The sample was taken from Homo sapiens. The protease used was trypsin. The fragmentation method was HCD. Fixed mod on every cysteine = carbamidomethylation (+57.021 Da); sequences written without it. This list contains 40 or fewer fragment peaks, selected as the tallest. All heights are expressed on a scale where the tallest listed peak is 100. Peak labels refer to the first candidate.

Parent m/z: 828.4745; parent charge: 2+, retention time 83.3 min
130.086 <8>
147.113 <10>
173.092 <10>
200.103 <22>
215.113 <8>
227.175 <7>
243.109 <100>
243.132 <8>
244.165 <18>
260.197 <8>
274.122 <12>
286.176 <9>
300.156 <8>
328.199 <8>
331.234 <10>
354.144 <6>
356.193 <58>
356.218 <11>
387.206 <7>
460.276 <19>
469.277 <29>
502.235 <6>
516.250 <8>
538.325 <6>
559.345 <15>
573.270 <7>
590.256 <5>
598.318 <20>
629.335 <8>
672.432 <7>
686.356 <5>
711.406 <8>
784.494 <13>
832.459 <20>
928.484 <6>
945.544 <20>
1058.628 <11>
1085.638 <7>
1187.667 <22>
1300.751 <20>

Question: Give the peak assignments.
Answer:
- 147.113: y1
- 260.197: y2
- 331.234: y3
- 460.276: y4
- 559.345: y5
- 672.432: y6
- 832.459: y7
- 945.544: y8
- 1058.628: y9
- 1187.667: y10
- 1300.751: y11
- 243.109: b2
- 356.193: b3
- 469.277: b4
- 598.318: b5
- 711.406: b6
- 130.086: y1-NH3
- 215.113: a2
- 328.199: a3
- 227.175: int II
- 243.132: int IE
- 274.122: int LC
- 300.156: int VEA
- 356.218: int IIE
- 387.206: int LLC
- 502.235: int CIVE
- 516.250: int ELLC

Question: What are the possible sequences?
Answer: [Carbamyl]-AQIIELLCIVEALK [0.99]